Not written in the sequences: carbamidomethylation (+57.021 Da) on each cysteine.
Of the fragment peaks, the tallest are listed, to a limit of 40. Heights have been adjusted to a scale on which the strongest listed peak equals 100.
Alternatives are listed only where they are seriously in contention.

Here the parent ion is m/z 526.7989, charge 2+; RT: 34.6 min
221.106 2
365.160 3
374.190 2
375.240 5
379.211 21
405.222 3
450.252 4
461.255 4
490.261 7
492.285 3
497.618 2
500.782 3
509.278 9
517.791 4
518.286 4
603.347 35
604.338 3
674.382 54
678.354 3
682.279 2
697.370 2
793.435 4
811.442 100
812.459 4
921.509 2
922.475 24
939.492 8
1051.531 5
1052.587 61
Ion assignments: y3 +VTR (375.240); y4 +D (490.261); y5 +L (603.347); y6 +A (674.382); y7 +H (811.442); y8 +Q (939.492); b3 +LQH (379.211); b4 +A (450.252); b6 +LD (678.354); y7-H2O (793.435); y8-NH3 (922.475); y8-H2O++ (461.255); precursor-H2O++ (517.791); precursor-NH3++ (518.286); precursor (1052.587)
Assignment: LQHALDVTR (99%)
PTMs: none; Chemical formula: C45H77N15O14; Share of listed intensity explained: 88%; Cleavages seen: 6 of 8; Neutral mass: 1051.583 Da; Order not fixed by the main ion series: V7-R9

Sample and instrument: Proteolytic enzyme: trypsin. Spectrometer: timsTOF HT.